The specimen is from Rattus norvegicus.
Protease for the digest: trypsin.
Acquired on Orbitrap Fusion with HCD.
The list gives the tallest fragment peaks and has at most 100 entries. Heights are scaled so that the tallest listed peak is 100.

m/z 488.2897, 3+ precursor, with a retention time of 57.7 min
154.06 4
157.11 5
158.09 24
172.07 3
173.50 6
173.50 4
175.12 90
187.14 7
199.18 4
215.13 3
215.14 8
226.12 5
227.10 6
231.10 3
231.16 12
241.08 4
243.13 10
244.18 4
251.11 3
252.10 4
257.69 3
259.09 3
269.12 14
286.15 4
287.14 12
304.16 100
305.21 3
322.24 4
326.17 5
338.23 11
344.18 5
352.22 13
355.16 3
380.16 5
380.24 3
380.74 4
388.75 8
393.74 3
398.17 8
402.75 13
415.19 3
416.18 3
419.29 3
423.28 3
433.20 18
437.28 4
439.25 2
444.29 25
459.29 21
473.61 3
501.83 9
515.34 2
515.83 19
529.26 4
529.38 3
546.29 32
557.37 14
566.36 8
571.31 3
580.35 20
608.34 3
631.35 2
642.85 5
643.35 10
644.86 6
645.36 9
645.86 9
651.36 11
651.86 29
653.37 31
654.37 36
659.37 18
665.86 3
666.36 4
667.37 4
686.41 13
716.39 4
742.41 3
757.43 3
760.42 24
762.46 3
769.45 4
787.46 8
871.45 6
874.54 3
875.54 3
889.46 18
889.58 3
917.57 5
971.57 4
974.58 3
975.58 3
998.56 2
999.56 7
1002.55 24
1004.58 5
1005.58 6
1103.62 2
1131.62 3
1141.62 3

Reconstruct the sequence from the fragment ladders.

The 3+ precursor at m/z 488.2897 corresponds to a neutral mass of 1461.847 Da.

The y ions, taken from the C-terminus, build up from water plus a proton (19.018):
y1 175.12: +156.10 = R
y2 304.16: +129.04 = E
y3 433.20: +129.04 = E
y4 546.29: +113.09 = L/I
y5 659.37: +113.08 = L/I
y6 760.42: +101.05 = T
y7 889.46: +129.04 = E
y8 1002.55: +113.09 = L/I
From the final y ion to the whole peptide (MH+): 460.30 = R with the terminal +304.21

The peptide in the match is (tmtpro)-RLETLLEER, at 1461.848 Da by calculation. Telling L from I takes more than these masses.

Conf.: confident, 99%
Matched peaks:
y1 +R 175.12
y2 +E 304.16
y3 +E 433.20
y4 +L 546.29
y5 +L 659.37
y6 +T 760.42
y7 +E 889.46
y8 +L 1002.55
b1 2+ +(tmtpro)-R 231.16
b3 2+ +LE 352.22
b4 2+ +T 402.75
b5 +L 917.57
b5 2+ 459.29
b6 2+ +L 515.83
b7 2+ +E 580.35
y1-H2O 157.11
y1-NH3 158.09
y2-H2O 286.15
y2-NH3 287.14
y3-H2O 415.19
y3-NH3 416.18
y4-NH3 529.26
y6-H2O 742.41
y7-H2O 871.45
b2-NH3 557.37
b3-NH3 686.41
b4-NH3 787.46
b4-H2O 2+ 393.74
a5 889.58
TL-CO internal 187.14
TL internal 215.14
ET internal 231.10
EE-H2O internal 241.08
LE internal 243.13
EE internal 259.09
LET-H2O internal 326.17
LET internal 344.18
intact tag 305.21